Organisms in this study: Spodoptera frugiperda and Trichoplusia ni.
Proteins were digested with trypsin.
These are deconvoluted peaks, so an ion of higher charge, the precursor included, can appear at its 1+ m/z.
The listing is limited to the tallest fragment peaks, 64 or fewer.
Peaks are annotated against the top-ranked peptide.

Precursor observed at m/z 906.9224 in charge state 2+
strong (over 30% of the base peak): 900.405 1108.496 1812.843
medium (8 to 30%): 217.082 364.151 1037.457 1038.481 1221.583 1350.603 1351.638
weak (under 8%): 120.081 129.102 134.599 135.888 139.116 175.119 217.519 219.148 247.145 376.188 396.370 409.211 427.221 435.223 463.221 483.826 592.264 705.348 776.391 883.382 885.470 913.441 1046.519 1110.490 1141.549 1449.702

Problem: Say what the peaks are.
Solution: 900.405 is y(7) | 1108.496 is y(9) | 1812.843 is parent | 1037.457 is y(8) | 364.151 is b(3) | 1221.583 is y(10) | 217.082 is b(2) | 1350.603 is y(11) | 1449.702 is y(12) | 592.264 is b(5) | 219.148 is internal FV-CO | 247.145 is internal FV | 463.221 is b(4) | 120.081 is imm(F) | 705.348 is b(6) | 913.441 is b(8) | 883.382 is y(7)-NH3 | 175.119 is y(1) | 776.391 is b(7) | 376.188 is internal EFV | 435.223 is a(4)

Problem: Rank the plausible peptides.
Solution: SEFVELAHPASYFC(+57.02)R
Confidence in the match: 99%

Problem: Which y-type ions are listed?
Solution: y1, y7, y8, y9, y10, y11 and y12.

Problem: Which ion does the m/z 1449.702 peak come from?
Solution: The peak at m/z 1449.702 comes from y(12), that is, the last 12 residues (VELAHPASYFCR), charge 1+.